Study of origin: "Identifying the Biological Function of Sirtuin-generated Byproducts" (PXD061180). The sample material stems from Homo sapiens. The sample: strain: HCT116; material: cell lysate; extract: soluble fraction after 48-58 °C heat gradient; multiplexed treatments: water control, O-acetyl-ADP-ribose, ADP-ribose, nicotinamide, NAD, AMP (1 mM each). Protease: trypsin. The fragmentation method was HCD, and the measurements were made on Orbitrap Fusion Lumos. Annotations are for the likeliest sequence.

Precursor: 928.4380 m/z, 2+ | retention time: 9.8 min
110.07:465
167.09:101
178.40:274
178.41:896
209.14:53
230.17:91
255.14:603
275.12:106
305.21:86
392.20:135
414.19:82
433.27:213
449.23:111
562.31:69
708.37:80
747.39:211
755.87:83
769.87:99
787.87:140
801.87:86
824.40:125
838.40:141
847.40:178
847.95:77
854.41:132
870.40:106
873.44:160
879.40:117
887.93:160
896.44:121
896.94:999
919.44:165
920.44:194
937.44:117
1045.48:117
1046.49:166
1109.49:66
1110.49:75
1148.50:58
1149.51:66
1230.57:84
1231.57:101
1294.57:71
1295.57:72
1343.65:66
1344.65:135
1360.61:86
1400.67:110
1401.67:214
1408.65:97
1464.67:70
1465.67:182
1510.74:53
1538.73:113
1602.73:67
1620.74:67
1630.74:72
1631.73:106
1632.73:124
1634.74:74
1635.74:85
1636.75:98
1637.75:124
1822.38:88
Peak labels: immonium H = 110.07; y2 = 255.14; whole tag = 305.21; y3 = 392.20; b1 = 433.27; y4 = 449.23; y5 = 562.31; b3 = 708.37; y8 = 747.39; b6-CH4SO = 873.44; precursor-CH4SO 2+ = 896.44; y10 = 919.44; b6 = 937.44; b8-CH4SO = 1045.48; b8 = 1109.49; b8 13C = 1110.49; y13 = 1148.50; y13 13C = 1149.51; b11-CH4SO = 1230.57; b11-CH4SO 13C = 1231.57; b11 = 1294.57; b11 13C = 1295.57; b12-CH4SO = 1343.65; b13-CH4SO = 1400.67; b13 = 1464.67
Candidates, best first:
1. [TMTpro]-QM[Oxidation]QGGDGDGGALGHHV, 99%
PTMs: a TMTpro tag on the N-terminus and oxidation on M2; Molecular formula: C69[13C]7H119N23[15N]2O27S; Bond coverage: 8 of 15; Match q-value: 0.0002; Organism: Homo sapiens; Observed mass: 1854.861 Da